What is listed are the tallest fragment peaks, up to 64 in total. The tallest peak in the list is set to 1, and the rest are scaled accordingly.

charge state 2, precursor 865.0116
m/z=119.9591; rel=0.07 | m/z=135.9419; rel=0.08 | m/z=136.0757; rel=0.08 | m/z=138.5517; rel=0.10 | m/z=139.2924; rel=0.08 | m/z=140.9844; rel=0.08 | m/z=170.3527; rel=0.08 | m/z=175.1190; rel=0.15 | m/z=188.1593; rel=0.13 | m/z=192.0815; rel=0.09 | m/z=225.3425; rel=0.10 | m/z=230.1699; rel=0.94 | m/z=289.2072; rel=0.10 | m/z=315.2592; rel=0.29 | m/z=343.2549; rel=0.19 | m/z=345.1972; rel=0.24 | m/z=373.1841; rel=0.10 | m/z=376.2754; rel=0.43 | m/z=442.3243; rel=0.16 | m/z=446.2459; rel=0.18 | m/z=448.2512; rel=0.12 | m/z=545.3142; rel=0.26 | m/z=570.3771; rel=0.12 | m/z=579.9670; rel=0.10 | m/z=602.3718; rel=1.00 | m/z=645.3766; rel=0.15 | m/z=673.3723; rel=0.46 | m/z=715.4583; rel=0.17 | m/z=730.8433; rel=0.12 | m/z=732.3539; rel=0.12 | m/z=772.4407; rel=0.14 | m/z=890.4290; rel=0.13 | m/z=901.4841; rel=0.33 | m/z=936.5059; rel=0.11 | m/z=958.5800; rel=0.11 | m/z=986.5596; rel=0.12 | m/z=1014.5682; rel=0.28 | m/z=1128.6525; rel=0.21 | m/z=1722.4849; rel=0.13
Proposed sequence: (tmt)-DTVQVELIPEK(tmt) [99%]
PTMs: a TMT 6/10/11-plex tag on the N-terminus and a TMT 6/10/11-plex tag on K11
Formula: C72[13C]8H135N15[15N]2O24
Theoretical neutral mass: 1728.0075 Da
Share of listed intensity explained: 58%
Backbone bonds with an ion: 9 of 10
Precursor neutral mass: 1728.009 Da
Residues whose order the peaks leave open: P9-E10
Peak identities: 230.1699 -> tag ion, 345.1972 -> b(1), 376.2754 -> y(1), 446.2459 -> b(2), 545.3142 -> b(3), 602.3718 -> y(3), 645.3766 -> a(4), 673.3723 -> b(4), 715.4583 -> y(4), 772.4407 -> b(5), 901.4841 -> b(6), 1014.5682 -> b(7)

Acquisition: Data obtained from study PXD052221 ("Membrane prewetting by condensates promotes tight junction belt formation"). Sample origin: Canis lupus familiaris. The sample: strain: MDCK-II. Digestion: trypsin. The data come from Orbitrap Fusion Lumos.